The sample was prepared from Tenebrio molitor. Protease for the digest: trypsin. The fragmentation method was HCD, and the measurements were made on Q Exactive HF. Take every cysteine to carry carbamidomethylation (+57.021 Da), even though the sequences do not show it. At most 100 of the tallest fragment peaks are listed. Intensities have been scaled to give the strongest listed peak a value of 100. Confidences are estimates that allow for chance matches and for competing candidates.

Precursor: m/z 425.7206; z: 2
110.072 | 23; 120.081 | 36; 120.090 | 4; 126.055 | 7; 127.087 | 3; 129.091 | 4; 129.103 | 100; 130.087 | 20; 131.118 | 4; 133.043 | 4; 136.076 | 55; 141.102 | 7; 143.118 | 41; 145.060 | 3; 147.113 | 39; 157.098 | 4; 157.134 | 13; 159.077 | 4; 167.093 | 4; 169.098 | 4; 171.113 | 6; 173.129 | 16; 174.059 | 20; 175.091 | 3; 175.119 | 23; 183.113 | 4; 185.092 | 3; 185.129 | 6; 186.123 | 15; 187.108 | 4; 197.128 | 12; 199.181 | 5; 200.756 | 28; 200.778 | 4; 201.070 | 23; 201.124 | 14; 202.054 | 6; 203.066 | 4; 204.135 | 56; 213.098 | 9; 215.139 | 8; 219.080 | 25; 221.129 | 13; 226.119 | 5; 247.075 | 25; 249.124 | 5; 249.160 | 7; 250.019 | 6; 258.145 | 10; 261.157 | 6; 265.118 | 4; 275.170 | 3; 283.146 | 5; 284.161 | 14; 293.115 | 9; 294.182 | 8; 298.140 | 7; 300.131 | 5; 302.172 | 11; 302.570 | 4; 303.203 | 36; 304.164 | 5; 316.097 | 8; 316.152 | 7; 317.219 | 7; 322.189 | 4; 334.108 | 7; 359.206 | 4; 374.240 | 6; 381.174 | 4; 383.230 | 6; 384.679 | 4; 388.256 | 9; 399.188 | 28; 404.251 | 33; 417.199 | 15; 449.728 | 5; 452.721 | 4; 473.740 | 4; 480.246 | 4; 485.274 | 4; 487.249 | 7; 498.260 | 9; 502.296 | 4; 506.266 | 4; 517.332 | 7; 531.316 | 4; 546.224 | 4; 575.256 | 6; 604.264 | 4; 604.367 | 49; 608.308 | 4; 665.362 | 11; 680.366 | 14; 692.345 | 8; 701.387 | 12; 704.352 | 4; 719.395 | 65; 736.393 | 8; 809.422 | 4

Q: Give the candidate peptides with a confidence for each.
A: MDSLTVGK (secure)

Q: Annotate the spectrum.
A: 147.11 y1+, 204.14 y2+, 303.20 y3+, 404.25 y4+, 517.33 y5+, 604.37 y6+, 719.40 y7+, 247.08 b2+, 334.11 b3+, 129.10 y1-H2O+, 130.09 y1-NH3+, 186.12 y2-H2O+, 187.11 y2-NH3+, 701.39 y7-H2O+, 316.10 b3-H2O+, 219.08 a2+, 258.15 TVG internal, 284.16 SLT-H2O internal, 298.14 DSL-H2O internal, 302.17 SLT internal, 316.15 DSL internal, 417.20 DSLT internal

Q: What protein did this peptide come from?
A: Peptidase A1 domain-containing protein (GEV33_011095, A0A8J6HC79), residues 402 to 409 (shared; other genes: 1).

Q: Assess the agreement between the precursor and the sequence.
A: Calc. m/z 425.7206, error +0.1 ppm.